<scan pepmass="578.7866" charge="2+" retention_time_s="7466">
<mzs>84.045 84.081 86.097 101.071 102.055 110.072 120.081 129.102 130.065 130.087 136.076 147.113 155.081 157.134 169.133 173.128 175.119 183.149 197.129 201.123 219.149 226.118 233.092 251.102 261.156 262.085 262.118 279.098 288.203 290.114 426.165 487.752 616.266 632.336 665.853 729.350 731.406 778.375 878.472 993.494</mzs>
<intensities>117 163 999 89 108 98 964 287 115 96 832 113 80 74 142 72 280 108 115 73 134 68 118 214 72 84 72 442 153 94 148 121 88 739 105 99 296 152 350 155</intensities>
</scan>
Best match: YDFVSQEIR, probability 0.60 / YDFVSQELR, probability 0.35
Precursor neutral mass: 1155.559 Da
Fragment ions, assuming the first: 84.045 -> E-18 immonium; 86.097 -> L/I immonium; 101.071 -> Q immonium; 102.055 -> E immonium; 120.081 -> F immonium; 136.076 -> Y immonium; 175.119 -> y_1; 251.102 -> a_2; 279.098 -> b_2; 288.203 -> y_2; 426.165 -> b_3; 632.336 -> y_5; 731.406 -> y_6; 878.472 -> y_7; 993.494 -> y_8

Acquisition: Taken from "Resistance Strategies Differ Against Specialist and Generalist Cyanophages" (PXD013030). Conditions of this sample: organism: Synechococcus; treatment: cyanophage infection. The peptides come from proteins digested with trypsin. Spectra were acquired by HCD fragmentation; the instrument was Q Exactive.